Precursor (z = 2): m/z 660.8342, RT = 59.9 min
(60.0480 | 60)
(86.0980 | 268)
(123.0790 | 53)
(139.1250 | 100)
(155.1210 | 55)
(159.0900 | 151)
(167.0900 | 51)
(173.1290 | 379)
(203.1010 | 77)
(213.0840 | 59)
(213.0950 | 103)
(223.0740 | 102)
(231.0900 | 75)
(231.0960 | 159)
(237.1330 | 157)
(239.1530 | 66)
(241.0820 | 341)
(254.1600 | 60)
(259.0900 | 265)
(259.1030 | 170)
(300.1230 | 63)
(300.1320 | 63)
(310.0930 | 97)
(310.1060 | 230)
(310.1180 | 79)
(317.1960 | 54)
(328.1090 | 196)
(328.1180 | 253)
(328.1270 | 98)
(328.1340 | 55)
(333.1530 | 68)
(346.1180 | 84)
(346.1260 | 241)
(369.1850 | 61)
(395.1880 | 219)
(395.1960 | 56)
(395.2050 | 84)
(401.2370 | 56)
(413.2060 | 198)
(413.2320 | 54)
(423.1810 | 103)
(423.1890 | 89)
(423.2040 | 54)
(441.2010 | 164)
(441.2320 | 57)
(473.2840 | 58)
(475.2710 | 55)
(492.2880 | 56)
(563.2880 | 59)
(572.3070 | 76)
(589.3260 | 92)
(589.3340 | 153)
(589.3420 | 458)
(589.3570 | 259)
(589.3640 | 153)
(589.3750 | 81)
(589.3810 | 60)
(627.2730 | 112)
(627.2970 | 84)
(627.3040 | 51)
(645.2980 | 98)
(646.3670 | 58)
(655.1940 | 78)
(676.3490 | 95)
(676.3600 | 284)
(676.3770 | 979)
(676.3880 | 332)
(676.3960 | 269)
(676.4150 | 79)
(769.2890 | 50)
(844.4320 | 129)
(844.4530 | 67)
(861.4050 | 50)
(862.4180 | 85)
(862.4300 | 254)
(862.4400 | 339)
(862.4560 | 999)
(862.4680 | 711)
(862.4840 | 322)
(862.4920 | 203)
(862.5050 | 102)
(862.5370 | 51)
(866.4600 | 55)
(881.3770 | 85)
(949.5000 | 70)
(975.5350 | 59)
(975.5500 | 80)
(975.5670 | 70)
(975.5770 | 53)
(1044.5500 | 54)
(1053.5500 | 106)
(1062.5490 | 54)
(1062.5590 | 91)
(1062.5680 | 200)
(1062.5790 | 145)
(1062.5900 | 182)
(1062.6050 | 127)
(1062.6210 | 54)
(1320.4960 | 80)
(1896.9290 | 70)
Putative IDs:
  EESIWSPRFGL, very high, 99%
Modifications: none
Molecular formula: C61H89N15O18
Monoisotopic mass: 1319.6510 Da
Matched intensity: 34%
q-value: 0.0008
Stretches of unproven order: R8-L11
Explained peaks: 862.46 -> y7, 676.38 -> y6, 589.34 -> y5, 241.08 -> b2-H2O, 86.10 -> immonium L/I, 259.09 -> b2, 328.12 -> b3-H2O, 346.13 -> b3, 1062.57 -> y9, 441.20 -> b4-H2O, 231.10 -> a2, 159.09 -> immonium W, 627.27 -> b5-H2O, 645.30 -> b5, 844.45 -> y7-H2O, 975.54 -> y8, 492.29 -> y4, 475.27 -> y4-NH3, 1044.55 -> y9-H2O

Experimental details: The analysed material came from Homo sapiens. Sample conditions: strain: LCL 721.220; material: B-lymphoblast cell line; genotype: HLA-B*44:05 with tapasin; extract: MHC class I immunoaffinity purified peptides, acid eluted; fraction: 4. A protease was not used on the sample before the peptides were measured. MS/MS acquired on TripleTOF 5600.